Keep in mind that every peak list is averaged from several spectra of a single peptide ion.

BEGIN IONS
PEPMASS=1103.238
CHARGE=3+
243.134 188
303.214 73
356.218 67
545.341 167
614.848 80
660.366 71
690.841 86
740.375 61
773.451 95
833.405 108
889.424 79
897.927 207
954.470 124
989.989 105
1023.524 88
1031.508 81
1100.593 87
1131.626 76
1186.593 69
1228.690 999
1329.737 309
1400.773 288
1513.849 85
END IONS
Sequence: ELLTQMGHLYGHVADELATPSSAILDIERK (99%)
Molecular formula: C145H235N39O47S | Explained intensity: 95% | Bonds covered: 16 of 29 | From protein: Aspartate-semialdehyde dehydrogenase (asd, P0A9Q9) | Residues: 174-203 | Order not shown by the fragments: E1-L2, T4-L9, G11-H12, A14-D15, S21-I24, I27-E28, R29-K30
Fragment annotation: b2 at 243.13, y2 at 303.21, b3 at 356.22, y4 at 545.34, y11 2+ at 614.85, y5 at 660.37, b12 2+ at 690.84, b13 2+ at 740.38, y6 at 773.45, b15 2+ at 833.41, b16 2+ at 897.93, b17 2+ at 954.47, b18 2+ at 989.99, b9 at 1023.52, b19-H2O 2+ at 1031.51, y10 at 1131.63, b10 at 1186.59, y11 at 1228.69, y12 at 1329.74, y13 at 1400.77, y14 at 1513.85

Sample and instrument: The sample was taken from Escherichia coli. Peptide fragmentation: HCD.